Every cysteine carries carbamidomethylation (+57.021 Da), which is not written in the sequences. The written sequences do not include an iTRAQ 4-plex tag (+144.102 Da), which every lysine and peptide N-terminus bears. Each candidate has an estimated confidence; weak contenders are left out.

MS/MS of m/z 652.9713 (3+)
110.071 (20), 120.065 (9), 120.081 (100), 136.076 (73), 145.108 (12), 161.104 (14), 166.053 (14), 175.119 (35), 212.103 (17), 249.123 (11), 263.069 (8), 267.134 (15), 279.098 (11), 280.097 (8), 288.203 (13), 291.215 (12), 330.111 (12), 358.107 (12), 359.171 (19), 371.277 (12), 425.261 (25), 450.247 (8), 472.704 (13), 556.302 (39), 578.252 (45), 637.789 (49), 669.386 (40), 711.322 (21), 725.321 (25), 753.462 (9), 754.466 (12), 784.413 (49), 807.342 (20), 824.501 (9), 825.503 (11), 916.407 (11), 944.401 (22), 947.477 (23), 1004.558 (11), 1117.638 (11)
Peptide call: EQTSGCHPNFFLQFT, 90%
Modifications: only the fixed ones
Formula: C85[13C]3H125N22[15N]O26S
Share of listed intensity explained: 37%
Backbone bonds with an ion: 6 of 14
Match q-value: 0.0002
Residues whose order the peaks leave open: E1-C6, P8-N9, L12-Q13
Annotation: H immonium 110.071, y1+ 120.065, F immonium 120.081, intact tag 145.108, y2-H2O+ 249.123, y2+ 267.134, internal-PNF 359.171, b7++ 472.704, b9++ 578.252, b11++ 725.321, b6+ 807.342, a7+ 916.407, b7+ 944.401

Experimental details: The biological material was derived from Mus musculus. Conditions of this sample: material: sperm; itraq mix: Cmtm4 knockout and wild type. Digested with trypsin. Instrument used: Q Exactive.